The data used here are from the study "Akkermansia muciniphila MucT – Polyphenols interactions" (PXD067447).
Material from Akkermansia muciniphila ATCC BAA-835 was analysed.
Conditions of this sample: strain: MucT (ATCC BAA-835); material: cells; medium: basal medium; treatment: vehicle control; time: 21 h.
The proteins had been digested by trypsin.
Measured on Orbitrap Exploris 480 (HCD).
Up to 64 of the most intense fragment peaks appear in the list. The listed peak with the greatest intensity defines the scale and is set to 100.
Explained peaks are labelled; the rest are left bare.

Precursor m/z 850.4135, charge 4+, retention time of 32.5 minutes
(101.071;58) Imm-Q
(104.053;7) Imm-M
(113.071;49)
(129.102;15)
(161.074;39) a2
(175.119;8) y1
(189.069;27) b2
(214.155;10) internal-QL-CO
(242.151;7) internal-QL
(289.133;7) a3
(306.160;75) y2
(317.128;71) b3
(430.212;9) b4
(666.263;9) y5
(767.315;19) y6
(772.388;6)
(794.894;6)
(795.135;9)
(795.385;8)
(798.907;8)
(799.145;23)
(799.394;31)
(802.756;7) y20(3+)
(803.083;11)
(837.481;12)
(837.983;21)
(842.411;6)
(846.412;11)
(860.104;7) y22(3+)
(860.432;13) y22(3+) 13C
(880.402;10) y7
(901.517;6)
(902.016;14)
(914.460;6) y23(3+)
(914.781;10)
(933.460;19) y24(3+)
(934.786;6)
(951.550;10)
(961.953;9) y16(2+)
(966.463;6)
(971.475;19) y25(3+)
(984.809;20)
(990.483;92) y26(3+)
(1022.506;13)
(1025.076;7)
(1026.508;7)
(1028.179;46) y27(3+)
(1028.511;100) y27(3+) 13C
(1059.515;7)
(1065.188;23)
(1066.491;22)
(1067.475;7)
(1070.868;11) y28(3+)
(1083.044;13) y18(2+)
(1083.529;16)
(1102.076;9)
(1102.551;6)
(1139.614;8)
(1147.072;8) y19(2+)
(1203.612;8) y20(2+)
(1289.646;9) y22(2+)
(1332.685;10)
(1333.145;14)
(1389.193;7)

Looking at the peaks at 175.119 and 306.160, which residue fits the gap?
Between the peaks lies a gap of 131.041, matching methionine (M), for which the residue mass is 131.040.

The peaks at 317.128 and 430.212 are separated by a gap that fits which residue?
The match is leucine or isoleucine (L/I): gap 113.084, residue mass 113.084.

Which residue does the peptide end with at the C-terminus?
Residue: arginine (R).

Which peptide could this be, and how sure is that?
GMQLGNGYGDLKNKTFRIAHMGELTMNDMR
Assignment confidence: 99%